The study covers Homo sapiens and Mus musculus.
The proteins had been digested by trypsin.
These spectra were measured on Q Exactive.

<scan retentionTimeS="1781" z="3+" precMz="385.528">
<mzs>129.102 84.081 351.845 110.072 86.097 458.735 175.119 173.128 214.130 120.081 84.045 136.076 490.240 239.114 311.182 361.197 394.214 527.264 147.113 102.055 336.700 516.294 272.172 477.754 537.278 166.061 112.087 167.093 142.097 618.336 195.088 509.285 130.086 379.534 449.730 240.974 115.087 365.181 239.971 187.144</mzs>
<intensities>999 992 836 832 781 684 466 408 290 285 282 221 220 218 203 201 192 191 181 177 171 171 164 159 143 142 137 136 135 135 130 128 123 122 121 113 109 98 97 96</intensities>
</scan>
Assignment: THEDRPFPR, probability 99%
Formula: C50H75N17O15 | Matched intensity: 44% | Backbone bonds with an ion: 7 of 8
Peak assignments:
| m/z | ion |
|---|---|
| 84.045 | immonium E-H2O |
| 102.055 | immonium E |
| 110.072 | immonium H |
| 112.087 | immonium R-NH3 |
| 120.081 | immonium F |
| 175.119 | y1 |
| 239.114 | b2 |
| 272.172 | y2 |
| 336.700 | y5^2 |
| 351.845 | y8^3 |
| 394.214 | y6^2 |
| 449.730 | y7-H2O^2 |
| 458.735 | y7^2 |
| 516.294 | y4 |
| 527.264 | y8^2 |
Apparently also in the isolation window: RGPPEKEWR/3 at m/z 385.54, with b2 214.130, b3 311.182, y2 361.197, y3 490.240, b5 537.278, y4 618.336